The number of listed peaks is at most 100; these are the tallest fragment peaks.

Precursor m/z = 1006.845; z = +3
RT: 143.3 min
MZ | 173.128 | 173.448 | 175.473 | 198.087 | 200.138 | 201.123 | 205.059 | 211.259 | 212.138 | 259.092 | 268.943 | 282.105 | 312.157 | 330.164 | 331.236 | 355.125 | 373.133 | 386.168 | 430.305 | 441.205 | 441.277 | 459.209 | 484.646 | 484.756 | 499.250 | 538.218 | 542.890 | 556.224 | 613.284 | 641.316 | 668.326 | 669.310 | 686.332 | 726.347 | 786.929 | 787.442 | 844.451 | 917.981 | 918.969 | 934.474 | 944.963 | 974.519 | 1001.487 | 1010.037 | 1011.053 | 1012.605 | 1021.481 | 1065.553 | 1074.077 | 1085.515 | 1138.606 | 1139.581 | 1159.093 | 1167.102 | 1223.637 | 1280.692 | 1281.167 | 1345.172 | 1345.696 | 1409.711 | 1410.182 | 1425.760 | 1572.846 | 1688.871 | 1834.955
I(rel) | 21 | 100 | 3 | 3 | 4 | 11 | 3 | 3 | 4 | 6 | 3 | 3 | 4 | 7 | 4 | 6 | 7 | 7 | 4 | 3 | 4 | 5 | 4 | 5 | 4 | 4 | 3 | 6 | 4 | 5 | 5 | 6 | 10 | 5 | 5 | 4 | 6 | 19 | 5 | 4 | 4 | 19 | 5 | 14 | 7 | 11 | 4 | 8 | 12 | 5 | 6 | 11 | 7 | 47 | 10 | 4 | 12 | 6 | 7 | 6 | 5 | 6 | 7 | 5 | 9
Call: SLEENLGEQAIFDFGQS[Formyl]LPVKEEVLAK
Chance of being right: 0.85
PTMs: formylation on S17
Calculated mass: 3017.5233 Da
Matched intensity: 55%
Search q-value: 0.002
From protein: Pyruvate synthase (nifJ, C0D1Y1)
Protein positions: 309-335
Matched peaks:
173.13	a2
200.14	y2-18
201.12	b2
259.09	internal EE
312.16	b3-18
330.16	b3
331.24	y3
355.13	internal EEN-18
373.13	internal EEN
386.17	internal GEQA
430.31	y4
441.21	b4-18
459.21	b4
556.22	b5-17
668.33	b6-18
669.31	b6-17
686.33	b6
786.93	y14^2+
844.45	y15^2+
917.98	y16^2+
974.52	y17^2+
1010.04	y18^2+
1012.61	y9
1065.55	y19-17^2+
1074.08	y19^2+
1138.61	y20^2+
1167.10	y21^2+
1223.64	y22^2+
1280.69	y23^2+
1345.17	y24^2+
1409.71	y25^2+
1572.85	y14
1834.96	y16

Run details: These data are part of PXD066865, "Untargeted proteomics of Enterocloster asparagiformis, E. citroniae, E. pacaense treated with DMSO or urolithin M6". Experimental condition: material: cell lysate; treatment: vehicle (DMSO); time: 4 h. The proteins were cleaved with trypsin. Which instrument? Orbitrap Fusion.